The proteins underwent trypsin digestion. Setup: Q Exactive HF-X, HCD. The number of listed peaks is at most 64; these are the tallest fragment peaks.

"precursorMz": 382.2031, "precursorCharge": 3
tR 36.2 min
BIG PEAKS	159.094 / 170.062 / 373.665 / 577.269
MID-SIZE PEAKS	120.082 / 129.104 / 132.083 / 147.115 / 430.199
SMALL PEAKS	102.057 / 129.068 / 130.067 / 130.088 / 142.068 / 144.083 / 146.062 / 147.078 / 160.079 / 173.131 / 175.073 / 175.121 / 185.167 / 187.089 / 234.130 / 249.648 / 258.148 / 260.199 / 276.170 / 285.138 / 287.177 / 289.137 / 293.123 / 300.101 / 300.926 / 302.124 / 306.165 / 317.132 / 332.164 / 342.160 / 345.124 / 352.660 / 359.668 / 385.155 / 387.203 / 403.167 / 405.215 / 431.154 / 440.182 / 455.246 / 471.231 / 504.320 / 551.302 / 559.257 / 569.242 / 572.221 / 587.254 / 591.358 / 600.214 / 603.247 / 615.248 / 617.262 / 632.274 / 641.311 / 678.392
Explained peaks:
175.12  y1
276.17  y2
405.22  y3
285.14  b2
342.16  b3
455.25  b4
641.31  b6
387.20  y3-H2O
102.06  immonium E
120.08  immonium F
ID: FHGIADVETR
Confidence in the match: high
Mods: none; Elemental formula: C50H77N15O16; Backbone bonds with an ion: 7 of 9